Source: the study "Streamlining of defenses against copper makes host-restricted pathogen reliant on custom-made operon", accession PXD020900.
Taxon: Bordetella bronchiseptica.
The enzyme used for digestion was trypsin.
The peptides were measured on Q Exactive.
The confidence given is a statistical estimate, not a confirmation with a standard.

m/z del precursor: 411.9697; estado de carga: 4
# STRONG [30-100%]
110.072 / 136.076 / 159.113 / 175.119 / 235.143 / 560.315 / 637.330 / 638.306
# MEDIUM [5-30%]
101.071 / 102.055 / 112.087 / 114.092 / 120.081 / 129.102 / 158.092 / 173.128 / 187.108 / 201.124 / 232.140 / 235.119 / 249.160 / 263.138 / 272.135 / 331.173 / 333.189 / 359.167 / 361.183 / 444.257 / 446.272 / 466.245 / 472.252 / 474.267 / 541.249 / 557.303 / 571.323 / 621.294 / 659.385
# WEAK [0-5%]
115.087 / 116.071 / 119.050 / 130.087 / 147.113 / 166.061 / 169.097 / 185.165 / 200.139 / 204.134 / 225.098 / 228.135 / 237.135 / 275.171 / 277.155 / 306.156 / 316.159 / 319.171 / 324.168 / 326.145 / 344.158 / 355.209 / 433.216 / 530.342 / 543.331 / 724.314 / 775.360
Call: RDSIVLSVHPHNDR
Confidence: secure
Elemental formula: C69H113N25O22 | Theoretical neutral mass: 1643.8492 Da | Cleavages seen: 8 of 13 | Organism: Bordetella bronchiseptica | Neutral mass: 1643.850 Da
Ions assigned:
* 110.072 = imm H
* 638.306 = y(5)
* 175.119 = y(1)
* 472.252 = b(4)
* 359.167 = b(3)
* 444.257 = a(4)
* 158.092 = y(1)-NH3
* 272.135 = b(2)
* 571.323 = b(5)
* 331.173 = a(3)
* 541.249 = y(4)
* 112.087 = imm R-NH3
* 277.155 = b(5)-H2O²⁺
* 324.168 = int SVH
* 306.156 = int SVH-H2O
* 775.360 = y(6)